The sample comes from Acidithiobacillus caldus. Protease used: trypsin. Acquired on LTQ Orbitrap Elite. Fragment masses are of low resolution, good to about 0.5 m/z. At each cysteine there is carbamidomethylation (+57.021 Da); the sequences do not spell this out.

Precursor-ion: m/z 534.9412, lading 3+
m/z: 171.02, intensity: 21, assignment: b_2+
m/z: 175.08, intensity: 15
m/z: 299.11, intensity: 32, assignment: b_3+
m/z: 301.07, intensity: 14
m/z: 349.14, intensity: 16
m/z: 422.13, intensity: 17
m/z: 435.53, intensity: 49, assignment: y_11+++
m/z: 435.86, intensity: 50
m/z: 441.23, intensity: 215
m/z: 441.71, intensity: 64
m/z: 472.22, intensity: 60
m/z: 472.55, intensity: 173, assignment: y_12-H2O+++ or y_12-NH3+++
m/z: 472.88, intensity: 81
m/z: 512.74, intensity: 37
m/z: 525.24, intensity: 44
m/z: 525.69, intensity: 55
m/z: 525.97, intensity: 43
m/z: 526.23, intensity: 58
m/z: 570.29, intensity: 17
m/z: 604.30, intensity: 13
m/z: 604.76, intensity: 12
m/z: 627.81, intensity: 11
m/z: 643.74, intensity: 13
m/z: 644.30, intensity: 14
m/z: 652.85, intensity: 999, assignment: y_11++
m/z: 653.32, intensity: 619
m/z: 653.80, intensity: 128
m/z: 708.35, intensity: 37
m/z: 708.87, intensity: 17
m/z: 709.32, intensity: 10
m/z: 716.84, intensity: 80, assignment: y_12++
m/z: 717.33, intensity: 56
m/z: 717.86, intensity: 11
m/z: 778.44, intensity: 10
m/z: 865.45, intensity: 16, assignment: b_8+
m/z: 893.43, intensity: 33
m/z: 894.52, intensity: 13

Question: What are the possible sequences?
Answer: GLQPLAERHHDSSR (0.99)

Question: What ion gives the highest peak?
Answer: m/z 652.85 = y_11++; the last 11 residues (PLAERHHDSSR), charge 2+.

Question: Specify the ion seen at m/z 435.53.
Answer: m/z 435.53 = y_11+++; the last 11 residues (PLAERHHDSSR), charge 3+.

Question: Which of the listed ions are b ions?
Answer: b2, b3 and b8.

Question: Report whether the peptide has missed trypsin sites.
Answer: Yes, 1: after R8.